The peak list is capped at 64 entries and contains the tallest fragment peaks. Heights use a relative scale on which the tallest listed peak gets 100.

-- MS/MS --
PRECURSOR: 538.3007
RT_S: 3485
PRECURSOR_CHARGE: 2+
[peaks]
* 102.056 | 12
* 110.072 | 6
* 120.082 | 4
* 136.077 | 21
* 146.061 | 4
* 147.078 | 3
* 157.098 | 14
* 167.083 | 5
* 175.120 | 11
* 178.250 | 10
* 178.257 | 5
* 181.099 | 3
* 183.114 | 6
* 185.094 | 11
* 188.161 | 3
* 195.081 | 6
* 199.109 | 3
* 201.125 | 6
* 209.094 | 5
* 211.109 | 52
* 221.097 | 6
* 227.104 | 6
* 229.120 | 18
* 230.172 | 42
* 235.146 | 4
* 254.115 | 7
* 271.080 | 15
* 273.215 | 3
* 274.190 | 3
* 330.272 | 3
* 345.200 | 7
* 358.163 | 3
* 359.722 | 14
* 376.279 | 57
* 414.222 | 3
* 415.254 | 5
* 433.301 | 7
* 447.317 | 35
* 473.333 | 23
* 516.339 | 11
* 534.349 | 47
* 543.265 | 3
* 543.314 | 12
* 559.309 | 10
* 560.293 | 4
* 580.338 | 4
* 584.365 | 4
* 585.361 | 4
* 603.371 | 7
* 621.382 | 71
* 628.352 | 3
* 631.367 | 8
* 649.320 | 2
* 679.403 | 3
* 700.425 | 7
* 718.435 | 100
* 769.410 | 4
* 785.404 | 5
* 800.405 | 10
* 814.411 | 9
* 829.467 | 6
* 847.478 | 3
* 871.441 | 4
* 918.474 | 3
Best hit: [+42.0106]-SVEPSSAK[+229.1629] (very high, 99%)
Elemental formula: C43[13C]4H79N10[15N]O17; Calculated monoisotopic mass: 1074.5760 Da; Matched intensity: 67%; Measured neutral mass: 1074.587 Da; Order not fixed by the main ion series: S1-V2
Marked peaks: [(102.056, "a1+"), (157.098, "int PS-CO"), (167.083, "int PS-H2O"), (185.094, "int PS"), (199.109, "int EP-CO"), (201.125, "a2+"), (209.094, "int EP-H2O"), (211.109, "b2-H2O+"), (227.104, "int EP"), (229.120, "b2+"), (230.172, "whole tag"), (358.163, "b3+"), (359.722, "y5++"), (376.279, "y1+"), (447.317, "y2+"), (516.339, "y3-H2O+"), (534.349, "y3+"), (603.371, "y4-H2O+"), (621.382, "y4+"), (700.425, "y5-H2O+"), (718.435, "y5+"), (829.467, "y6-H2O+"), (847.478, "y6+")]

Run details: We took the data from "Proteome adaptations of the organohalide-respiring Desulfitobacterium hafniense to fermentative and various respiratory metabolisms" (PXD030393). In terms of species, the sample is from Desulfitobacterium hafniense DCB-2. Sample details: strain: DCB-2; material: cells; extract: OFF-Gel peptide fraction; fraction: 01. Digestion protease: trypsin. Instrument: Orbitrap Fusion Lumos (fragmentation by HCD).